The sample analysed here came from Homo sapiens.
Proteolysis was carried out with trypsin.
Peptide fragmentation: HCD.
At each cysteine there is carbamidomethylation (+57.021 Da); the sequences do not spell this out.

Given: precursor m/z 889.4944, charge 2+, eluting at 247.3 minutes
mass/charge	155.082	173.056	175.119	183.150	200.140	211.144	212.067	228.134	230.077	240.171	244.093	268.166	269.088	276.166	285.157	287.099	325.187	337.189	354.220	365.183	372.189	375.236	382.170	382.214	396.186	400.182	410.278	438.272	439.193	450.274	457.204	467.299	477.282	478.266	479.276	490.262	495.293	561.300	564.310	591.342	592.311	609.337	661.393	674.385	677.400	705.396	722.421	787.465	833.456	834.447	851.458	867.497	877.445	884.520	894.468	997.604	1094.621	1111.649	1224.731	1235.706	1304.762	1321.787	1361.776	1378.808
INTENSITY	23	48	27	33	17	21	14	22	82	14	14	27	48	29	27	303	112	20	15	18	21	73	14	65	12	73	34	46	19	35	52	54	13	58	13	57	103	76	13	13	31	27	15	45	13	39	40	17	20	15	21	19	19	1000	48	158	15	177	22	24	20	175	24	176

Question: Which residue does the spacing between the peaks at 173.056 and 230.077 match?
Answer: Spacing 57.021 -> glycine (G), residue mass 57.021.

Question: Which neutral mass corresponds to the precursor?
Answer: Neutral mass = 2 × (m/z − 1.00728) = 1776.974 Da.

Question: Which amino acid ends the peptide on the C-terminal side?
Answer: Residue: arginine (R).

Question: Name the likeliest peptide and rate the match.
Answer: {"[+43.0058]-EGGLGPLNIPLLADVTR": 0.99}

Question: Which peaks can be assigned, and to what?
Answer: 175.119: y1, 276.166: y2, 375.236: y3, 490.262: y4, 561.300: y5, 674.385: y6, 787.465: y7, 884.520: y8, 997.604: y9, 1111.649: y10, 1224.731: y11, 1321.787: y12, 661.393: y12++, 1378.808: y13, 173.056: b1, 230.077: b2, 287.099: b3, 400.182: b4, 457.204: b5, 894.468: b9, 867.497: y8-NH3, 1094.621: y10-NH3, 1304.762: y12-NH3, 1361.776: y13-NH3, 212.067: b2-H2O, 269.088: b3-H2O, 382.170: b4-H2O, 439.193: b5-H2O, 877.445: b9-NH3, 372.189: a4, 155.082: internal-GP, 183.150: internal-PL-CO, 200.140: internal-LN-CO, 211.144: internal-PL, 228.134: internal-LN, 268.166: internal-LGP, 285.157: internal-GGLG, 325.187: internal-PLN, 438.272: internal-PLNI

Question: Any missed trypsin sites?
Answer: No site was missed.